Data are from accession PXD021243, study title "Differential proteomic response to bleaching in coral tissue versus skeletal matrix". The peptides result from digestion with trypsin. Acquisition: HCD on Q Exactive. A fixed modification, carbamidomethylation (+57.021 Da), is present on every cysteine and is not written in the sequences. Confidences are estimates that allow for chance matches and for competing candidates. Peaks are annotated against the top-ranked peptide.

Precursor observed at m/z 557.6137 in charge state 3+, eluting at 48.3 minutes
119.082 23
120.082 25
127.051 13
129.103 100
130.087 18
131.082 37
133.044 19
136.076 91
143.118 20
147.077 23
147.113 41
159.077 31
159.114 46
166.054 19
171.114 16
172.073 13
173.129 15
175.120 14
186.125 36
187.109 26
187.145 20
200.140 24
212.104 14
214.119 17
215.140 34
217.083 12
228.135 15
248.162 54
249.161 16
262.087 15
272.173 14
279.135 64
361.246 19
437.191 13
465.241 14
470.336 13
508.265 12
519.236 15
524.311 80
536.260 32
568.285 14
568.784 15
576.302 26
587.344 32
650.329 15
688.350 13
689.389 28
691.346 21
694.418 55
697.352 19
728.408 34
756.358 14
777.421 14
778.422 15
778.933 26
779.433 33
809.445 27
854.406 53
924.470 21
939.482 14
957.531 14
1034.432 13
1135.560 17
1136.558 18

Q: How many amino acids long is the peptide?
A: 15 residues.

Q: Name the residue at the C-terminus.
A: Lysine (K).

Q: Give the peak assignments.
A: 129.103: y1-18, 130.087: y1-17, 136.076: immonium Y, 147.113: y1, 172.073: b2, 248.162: y2, 361.246: y3, 437.191: b4, 508.265: a5, 519.236: b5-17, 524.311: y4, 536.260: b5, 568.285: y10^2+, 568.784: y10^2+ 13C, 694.418: y6, 809.445: y7, 924.470: y8, 1034.432: b10, 1135.560: y10, 1136.558: y10 13C

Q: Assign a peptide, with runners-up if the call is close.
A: GNQHVPNDDGIYITK (99%)